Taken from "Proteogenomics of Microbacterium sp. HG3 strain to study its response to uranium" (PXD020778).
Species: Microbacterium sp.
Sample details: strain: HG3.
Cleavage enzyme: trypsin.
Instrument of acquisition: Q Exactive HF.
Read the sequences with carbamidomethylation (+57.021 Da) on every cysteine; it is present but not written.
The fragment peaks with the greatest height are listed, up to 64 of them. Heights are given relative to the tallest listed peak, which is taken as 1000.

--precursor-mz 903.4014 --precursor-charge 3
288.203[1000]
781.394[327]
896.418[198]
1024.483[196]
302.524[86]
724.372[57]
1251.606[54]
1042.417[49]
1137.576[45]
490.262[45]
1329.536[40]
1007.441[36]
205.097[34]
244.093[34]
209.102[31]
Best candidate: GFM(+15.99)M(+15.99)TAHAYTADQNLQDGPHSDLR (90%)
Monoisotopic mass: 2707.1755 Da; Precursor error: +2.5 ppm; Matched intensity: 96%; Order not shown by the fragments: G1-F2, M3-Y9, T10-D12, P19-H20, S21-D22, L23-R24
Fragment matches:
288.203[1000] <y2>
781.394[327] <y7>
896.418[198] <y8>
1024.483[196] <y9>
302.524[86] <none>
724.372[57] <y6>
1251.606[54] <y11>
1042.417[49] <b9>
1137.576[45] <y10>
490.262[45] <y4>
1329.536[40] <b12>
1007.441[36] <y9-NH3>
205.097[34] <b2>
244.093[34] <internal-DQ>
209.102[31] <internal-AH>